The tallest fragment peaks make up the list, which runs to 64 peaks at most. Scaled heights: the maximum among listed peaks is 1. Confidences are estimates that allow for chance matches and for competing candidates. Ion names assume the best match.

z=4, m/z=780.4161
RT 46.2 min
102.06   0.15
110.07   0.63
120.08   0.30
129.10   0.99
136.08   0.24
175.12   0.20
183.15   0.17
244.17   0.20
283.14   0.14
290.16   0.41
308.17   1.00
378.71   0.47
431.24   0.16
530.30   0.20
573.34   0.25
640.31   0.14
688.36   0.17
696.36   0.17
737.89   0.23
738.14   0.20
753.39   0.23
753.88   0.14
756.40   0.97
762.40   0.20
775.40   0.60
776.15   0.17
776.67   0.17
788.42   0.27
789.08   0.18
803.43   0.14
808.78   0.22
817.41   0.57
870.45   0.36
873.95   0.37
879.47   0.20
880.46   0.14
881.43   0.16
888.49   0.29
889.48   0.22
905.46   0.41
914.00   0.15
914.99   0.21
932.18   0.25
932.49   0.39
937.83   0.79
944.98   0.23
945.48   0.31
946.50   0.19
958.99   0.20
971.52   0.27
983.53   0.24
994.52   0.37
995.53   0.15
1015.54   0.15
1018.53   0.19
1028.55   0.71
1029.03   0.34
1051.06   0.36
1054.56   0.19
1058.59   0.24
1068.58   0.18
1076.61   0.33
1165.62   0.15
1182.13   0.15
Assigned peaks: y_1 (175.12), y_4 (431.24), y_5 (530.30), y_7 (756.40), y_7(2+) (378.71), y_8 (870.45), y_9 (983.53), y_10 (1054.56), y_17(2+) (944.98), y_18(2+) (994.52), y_19(2+) (1051.06), y_26(3+) (937.83), y_27(4+) (737.89), b_3 (308.17), b_9 (905.46), b_10 (1018.53), b_20(2+) (1068.58), b_22(2+) (1182.13), b_22(3+) (788.42), b_3-H2O (290.16), immonium E (102.06), immonium H (110.07), y_27(4+) 13C (738.14), y_17(2+) 13C (945.48)
Top candidate: GLHPSGLQDILVNNVKELVALNPEVQGAR + a calcium ion in place of two protons (+37.947 Da) (site open) (possible, 40%)
Measured neutral mass: 3117.635 Da

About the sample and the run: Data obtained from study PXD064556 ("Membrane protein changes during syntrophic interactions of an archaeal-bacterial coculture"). Organisms in this study: Nitratidesulfovibrio vulgaris str. Hildenborough and Methanococcus maripaludis S2. Recorded for this sample: treatment: monoculture; material: whole cells; medium: CCMA medium, anaerobic, 37 °C; time: stationary phase. Enzymatic digestion was performed using trypsin. The measurements used Orbitrap Exploris 480 as the mass spectrometer and HCD for fragmentation.